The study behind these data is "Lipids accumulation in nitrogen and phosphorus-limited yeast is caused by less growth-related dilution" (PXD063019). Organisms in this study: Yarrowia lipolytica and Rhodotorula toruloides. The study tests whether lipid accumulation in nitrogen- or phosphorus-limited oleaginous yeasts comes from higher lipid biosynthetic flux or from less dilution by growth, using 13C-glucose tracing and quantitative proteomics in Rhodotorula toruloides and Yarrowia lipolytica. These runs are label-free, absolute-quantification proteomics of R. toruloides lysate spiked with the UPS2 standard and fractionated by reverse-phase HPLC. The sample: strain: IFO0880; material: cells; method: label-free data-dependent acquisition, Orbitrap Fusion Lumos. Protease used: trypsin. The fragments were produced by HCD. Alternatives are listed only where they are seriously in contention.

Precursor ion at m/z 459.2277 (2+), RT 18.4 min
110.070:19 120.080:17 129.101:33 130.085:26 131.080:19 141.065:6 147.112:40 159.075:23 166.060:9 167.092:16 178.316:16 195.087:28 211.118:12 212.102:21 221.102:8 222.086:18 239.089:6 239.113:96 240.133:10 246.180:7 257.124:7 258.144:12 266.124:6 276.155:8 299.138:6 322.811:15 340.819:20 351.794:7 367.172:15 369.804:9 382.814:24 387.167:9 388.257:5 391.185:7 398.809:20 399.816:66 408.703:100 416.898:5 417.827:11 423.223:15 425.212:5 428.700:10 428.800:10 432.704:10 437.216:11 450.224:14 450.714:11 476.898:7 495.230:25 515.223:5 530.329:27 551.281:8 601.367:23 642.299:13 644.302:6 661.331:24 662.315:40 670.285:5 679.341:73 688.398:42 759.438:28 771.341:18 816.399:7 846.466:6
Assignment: THQQFEK (99%)
Intensity explained: 53%
Bonds covered: 6 of 6
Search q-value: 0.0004
Precursor neutral mass: 916.441 Da
Marked peaks:
immonium H: 110.070
immonium F: 120.080
y1-H2O: 129.101
y1-NH3: 130.085
y1: 147.112
a2: 211.118
b2-H2O: 221.102
b2: 239.113
internal-QQ: 257.124
y2-H2O: 258.144
internal-HQ: 266.124
y2: 276.155
b3: 367.172
y6++: 408.703
y3: 423.223
p-H2O++: 450.224
p-NH3++: 450.714
b4: 495.230
y4: 551.281
b5: 642.299
y5-H2O: 661.331
y5-NH3: 662.315
y5: 679.341
b6: 771.341
y6: 816.399